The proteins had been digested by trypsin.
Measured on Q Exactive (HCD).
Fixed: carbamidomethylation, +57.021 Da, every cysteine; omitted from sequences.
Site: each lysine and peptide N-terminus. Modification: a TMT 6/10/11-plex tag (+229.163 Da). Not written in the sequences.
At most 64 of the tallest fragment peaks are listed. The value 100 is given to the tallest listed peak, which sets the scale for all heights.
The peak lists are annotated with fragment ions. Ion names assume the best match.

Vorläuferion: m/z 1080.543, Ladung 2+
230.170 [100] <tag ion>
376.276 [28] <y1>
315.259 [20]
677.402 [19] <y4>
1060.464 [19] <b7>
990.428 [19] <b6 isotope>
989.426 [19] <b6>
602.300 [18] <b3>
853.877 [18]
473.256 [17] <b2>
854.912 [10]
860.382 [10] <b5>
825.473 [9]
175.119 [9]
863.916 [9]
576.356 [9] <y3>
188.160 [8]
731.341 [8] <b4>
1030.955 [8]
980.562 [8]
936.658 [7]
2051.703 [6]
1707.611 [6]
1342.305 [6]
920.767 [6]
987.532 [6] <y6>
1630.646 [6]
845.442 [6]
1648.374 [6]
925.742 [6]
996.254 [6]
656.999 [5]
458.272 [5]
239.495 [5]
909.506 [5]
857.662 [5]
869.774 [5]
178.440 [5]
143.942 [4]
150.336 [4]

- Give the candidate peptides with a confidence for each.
  NEEEEEAIYFTAEK, probability 99%

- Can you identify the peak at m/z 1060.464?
  For m/z 1060.464, the assignment is b7: the first 7 residues (NEEEEEA), charge 1+.